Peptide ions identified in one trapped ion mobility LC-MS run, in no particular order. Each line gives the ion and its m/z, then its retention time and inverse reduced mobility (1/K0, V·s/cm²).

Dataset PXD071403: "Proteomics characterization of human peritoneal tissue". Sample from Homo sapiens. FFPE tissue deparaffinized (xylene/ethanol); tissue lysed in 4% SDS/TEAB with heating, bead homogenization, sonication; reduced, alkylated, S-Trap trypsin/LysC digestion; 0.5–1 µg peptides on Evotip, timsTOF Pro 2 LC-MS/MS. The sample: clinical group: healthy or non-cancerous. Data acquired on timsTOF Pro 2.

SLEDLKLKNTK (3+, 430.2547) RT 11.3 min; 1/K0 = 0.743
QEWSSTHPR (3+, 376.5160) RT 6.3 min; 1/K0 = 0.700
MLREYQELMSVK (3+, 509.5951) RT 24.3 min; 1/K0 = 0.779
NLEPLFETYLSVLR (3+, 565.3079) RT 41.8 min; 1/K0 = 0.851
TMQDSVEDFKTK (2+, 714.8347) RT 13.6 min; 1/K0 = 0.980
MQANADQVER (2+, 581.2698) RT 7.5 min; 1/K0 = 0.852
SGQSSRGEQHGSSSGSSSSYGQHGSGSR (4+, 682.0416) RT 4.0 min; 1/K0 = 0.892
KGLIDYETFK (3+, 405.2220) RT 21.3 min; 1/K0 = 0.734